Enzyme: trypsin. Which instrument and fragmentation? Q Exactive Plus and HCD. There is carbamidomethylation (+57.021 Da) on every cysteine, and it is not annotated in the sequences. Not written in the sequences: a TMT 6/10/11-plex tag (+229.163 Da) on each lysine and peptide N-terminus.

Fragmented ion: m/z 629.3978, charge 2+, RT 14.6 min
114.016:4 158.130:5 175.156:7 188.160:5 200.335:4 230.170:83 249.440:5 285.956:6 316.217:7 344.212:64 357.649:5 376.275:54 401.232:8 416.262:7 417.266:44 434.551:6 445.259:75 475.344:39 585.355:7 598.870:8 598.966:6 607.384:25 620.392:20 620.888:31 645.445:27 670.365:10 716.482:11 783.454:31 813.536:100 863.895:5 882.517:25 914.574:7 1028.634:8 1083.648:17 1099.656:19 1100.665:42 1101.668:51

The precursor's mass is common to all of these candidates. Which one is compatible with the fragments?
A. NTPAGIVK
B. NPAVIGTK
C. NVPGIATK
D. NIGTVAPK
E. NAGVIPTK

NTPAGIVK, labeled A. b and y ions that find a matching peak: 11 for A, 4 for B, 4 for C, 4 for D and 4 for E.

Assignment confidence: firm
Ion assignments:
230.170 tag ion
316.217 a_1+
344.212 b_1+
376.275 y_1+
417.266 a_2+
445.259 b_2+
475.344 y_2+
620.392 precursor-H2O++
620.888 precursor-NH3++
645.445 y_4+
670.365 b_5+
716.482 y_5+
783.454 b_6+
813.536 y_6+
882.517 b_7+
914.574 y_7+